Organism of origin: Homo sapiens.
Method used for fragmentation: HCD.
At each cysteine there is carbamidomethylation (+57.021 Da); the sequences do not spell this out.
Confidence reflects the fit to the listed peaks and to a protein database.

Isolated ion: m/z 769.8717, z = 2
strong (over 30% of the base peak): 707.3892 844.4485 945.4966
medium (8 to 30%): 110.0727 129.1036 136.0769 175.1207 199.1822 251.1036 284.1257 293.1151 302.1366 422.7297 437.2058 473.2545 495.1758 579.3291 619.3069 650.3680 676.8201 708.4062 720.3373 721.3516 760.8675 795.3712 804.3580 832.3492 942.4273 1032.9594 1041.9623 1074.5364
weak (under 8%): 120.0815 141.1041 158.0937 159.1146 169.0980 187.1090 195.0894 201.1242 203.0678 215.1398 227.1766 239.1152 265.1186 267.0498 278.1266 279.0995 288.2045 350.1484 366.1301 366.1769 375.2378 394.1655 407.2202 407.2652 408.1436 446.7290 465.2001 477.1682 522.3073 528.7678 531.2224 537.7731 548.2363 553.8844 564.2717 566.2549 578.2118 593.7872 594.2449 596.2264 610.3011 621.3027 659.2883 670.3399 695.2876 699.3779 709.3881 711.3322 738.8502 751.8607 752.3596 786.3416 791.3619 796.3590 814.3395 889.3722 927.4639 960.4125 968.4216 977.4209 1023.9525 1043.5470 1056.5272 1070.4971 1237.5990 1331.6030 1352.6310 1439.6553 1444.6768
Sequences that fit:
1. VSDYETHGAGFSIR (0.99)
Molecular formula: C67H99N19O23; Monoisotopic mass: 1537.7161 Da; Precursor mass error: +8.3 ppm; Explained intensity: 78%; Protein: Neuropilin-1 (NRP1, O14786); Position in protein: 124-137; Taxon: Homo sapiens; Observed mass: 1537.729 Da
Fragment assignments: H immonium = 110.07 | F immonium = 120.08 | Y immonium = 136.08 | y1-NH3 = 158.09 | a2 = 159.11 | b2-H2O = 169.10 | y1 = 175.12 | b2 = 187.11 | internal HG = 195.09 | internal SI = 201.12 | internal SD = 203.07 | internal TH = 239.12 | internal DY-CO = 251.10 | internal YE-CO = 265.12 | internal DY = 279.10 | b3-H2O = 284.13 | y2 = 288.20 | internal YE = 293.12 | b3 = 302.14 | internal SDY = 366.13 | y3 = 375.24 | internal YET = 394.17 | internal DYE = 408.14 | y8++ = 422.73 | a4 = 437.21 | b4 = 465.20 | y9++ = 473.25 | internal SDYE = 495.18 | y4 = 522.31 | y10-H2O++ = 528.77 | internal YETH = 531.22 | y10++ = 537.77 | y5 = 579.33 | b5 = 594.24 | y11-H2O++ = 610.30 | y11++ = 619.31 | y6 = 650.37 | y12++ = 676.82 | b6 = 695.29 | y7 = 707.39 | y13-H2O++ = 711.33 | y13++ = 720.34 | parent-H2O++ = 760.87 | a7 = 804.36 | b7-H2O = 814.34 | b7 = 832.35 | y8 = 844.45 | b8 = 889.37 | y9 = 945.50 | b9 = 960.41 | y10-H2O = 1056.53 | y10 = 1074.54 | y11 = 1237.60 | y12 = 1352.63 | y13 = 1439.66